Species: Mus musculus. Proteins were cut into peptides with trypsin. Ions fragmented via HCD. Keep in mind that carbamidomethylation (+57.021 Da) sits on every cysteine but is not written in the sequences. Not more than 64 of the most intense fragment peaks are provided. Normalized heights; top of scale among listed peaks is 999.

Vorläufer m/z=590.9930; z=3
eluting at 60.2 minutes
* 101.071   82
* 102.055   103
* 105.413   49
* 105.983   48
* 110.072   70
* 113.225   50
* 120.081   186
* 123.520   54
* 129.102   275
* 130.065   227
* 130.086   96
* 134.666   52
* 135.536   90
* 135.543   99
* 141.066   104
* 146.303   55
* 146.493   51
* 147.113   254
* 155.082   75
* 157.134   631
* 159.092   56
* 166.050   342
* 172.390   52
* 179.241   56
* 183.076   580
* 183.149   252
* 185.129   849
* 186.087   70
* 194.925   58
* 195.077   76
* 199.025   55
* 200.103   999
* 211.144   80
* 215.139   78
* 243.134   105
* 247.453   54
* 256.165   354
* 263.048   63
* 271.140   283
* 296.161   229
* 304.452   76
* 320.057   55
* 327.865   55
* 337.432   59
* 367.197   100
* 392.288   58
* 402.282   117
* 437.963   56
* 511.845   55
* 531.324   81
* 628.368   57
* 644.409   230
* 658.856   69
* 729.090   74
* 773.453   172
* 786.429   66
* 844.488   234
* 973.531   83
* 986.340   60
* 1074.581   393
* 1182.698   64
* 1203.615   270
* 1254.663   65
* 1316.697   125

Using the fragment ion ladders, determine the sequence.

In neutral form, the 3+ precursor at m/z 590.9930 has a mass of 1769.957 Da.

The y series goes from the C-terminus, and its starting value is water plus a proton (19.018):
y1 147.113: +128.095 = K
y3 402.282: +255.169 = possibly R + V (order not shown)
y4 531.324: +129.042 = E
y5 644.409: +113.085 = L/I
y6 773.453: +129.044 = E
y7 844.488: +71.035 = A
y8 973.531: +129.043 = E
y9 1074.581: +101.050 = T
y10 1203.615: +129.034 = E
y11 1316.697: +113.082 = L/I
What is left from the last y ion to MH+: 454.27 = residues left unassigned

b series, N-terminal residue first, counted from a proton (1.007):
b2 200.103: +199.096 = possibly A + Q (order not shown)
b3 271.140: +71.037 = A

b 271.140 plus y 1316.697 differs from the neutral mass plus two protons by 184.13 = possibly A + L/I (order not shown)

Result: (199.096 Da)A(184.13 Da)LETEAELE(255.169 Da)K, incomplete where a mass is shown. Read L as L or I.

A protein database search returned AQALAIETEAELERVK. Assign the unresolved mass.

The gap of 199.096 is AQ, calculated 199.096.
The gap of 184.13 is LA, calculated 184.121.
The gap of 255.169 is RV, calculated 255.170.
Peptide mass: 1769.952 Da (calculated).

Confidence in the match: confident
Annotation:
y1	147.113
y3	402.282
y4	531.324
y5	644.409
y6	773.453
y7	844.488
y8	973.531
y9	1074.581
y10	1203.615
y11	1316.697
y11++	658.856
y14++	786.429
b2	200.103
b3	271.140
y1-H2O	129.102
y1-NH3	130.086
b2-NH3	183.076
b4-NH3	367.197
internal AL-CO	157.134
internal AL	185.129
internal IE-CO	215.139
internal IE	243.134
internal ALA	256.165
immonium Q	101.071
immonium E	102.055